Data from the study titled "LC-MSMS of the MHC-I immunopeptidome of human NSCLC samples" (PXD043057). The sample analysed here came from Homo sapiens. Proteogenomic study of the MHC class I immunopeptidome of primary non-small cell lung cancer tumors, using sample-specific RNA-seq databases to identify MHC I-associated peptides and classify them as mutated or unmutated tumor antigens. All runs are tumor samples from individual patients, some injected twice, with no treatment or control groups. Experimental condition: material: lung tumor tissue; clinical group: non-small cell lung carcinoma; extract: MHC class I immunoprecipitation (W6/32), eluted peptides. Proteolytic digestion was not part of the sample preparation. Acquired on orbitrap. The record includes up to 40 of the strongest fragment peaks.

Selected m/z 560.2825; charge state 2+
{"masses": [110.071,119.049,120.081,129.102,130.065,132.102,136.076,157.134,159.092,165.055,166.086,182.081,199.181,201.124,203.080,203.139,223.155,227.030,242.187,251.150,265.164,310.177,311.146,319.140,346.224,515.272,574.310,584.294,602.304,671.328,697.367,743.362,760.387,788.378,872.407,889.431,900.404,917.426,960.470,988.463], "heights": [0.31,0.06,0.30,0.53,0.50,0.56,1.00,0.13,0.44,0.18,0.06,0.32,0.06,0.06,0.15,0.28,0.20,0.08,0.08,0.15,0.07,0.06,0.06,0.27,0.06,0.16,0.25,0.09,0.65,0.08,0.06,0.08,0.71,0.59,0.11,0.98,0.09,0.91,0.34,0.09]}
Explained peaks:
ion	m/z
y1 +L	132.102
y2 +A	203.139
b4	515.272
b5 +S	602.304
b6 +W	788.378
b7 +E	917.426
b8 +A	988.463
b5-18	584.294
b7-17	900.404
a5	574.310
a6	760.387
a7	889.431
a8	960.470
Imm-F	120.081
Imm-W	159.092
Match: RPFNSWEAL - near certain, 99%
From protein: SWI/SNF-related matrix-associated actin-dependent regulator of chromatin subfamily A containing DEAD/H box 1 (SMARCAD1, Q9H4L7); Location: 419-427; Neutral mass: 1118.550 Da